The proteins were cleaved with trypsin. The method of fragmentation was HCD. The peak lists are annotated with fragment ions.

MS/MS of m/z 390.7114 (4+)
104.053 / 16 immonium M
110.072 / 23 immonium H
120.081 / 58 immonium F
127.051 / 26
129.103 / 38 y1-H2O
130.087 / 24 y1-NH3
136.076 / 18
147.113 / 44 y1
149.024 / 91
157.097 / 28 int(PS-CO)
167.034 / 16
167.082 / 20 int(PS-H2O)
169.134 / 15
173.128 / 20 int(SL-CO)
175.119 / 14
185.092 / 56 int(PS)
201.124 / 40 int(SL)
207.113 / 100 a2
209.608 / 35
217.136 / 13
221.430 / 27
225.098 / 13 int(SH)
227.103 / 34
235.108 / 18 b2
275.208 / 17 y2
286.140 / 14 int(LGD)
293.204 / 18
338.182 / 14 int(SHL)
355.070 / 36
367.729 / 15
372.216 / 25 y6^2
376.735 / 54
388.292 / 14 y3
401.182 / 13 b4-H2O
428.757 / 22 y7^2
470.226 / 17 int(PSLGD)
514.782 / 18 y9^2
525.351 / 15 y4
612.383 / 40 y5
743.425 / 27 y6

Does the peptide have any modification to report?
No, there is none to report.

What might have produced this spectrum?
SFPSLGDLMSHLKK
ID confidence: 0.99